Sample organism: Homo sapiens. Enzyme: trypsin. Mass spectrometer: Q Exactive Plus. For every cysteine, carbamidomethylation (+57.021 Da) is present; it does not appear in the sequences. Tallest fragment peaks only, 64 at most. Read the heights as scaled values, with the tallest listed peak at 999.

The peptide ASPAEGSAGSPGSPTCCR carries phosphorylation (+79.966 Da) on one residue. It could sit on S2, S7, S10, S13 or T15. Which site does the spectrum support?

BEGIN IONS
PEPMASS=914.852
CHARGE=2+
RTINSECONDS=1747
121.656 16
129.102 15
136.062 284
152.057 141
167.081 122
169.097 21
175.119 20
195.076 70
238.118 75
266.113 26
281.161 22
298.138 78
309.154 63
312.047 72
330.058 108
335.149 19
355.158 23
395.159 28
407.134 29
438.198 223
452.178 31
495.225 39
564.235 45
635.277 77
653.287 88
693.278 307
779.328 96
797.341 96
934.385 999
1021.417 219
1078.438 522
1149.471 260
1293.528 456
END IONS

The evidence from b4 at 407.134 and y13 at 1293.528 fits S2 and not S7. What is seen for y10 at 1078.438, y11 at 1149.471 and y13 at 1293.528 fits S2 and does not fit S10. S2 fits y8 at 934.385, y10 at 1078.438 and y13 at 1293.528; the alternative, S13, fails to. Localized to S2: AS(+79.97)PAEGSAGSPGSPTCCR.

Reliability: 99%
Assigned peaks: internal PA at 169.097, y1 at 175.119, b3-H3PO4 at 238.118, internal PAE at 298.138, b4-H3PO4 at 309.154, y2 at 335.149, internal PAEG at 355.158, b4 at 407.134, b5-H3PO4 at 438.198, b8-H3PO4 at 653.287, y5 at 693.278, b10-H3PO4 at 797.341, y8 at 934.385, y9 at 1021.417, y10 at 1078.438, y11 at 1149.471, y13 at 1293.528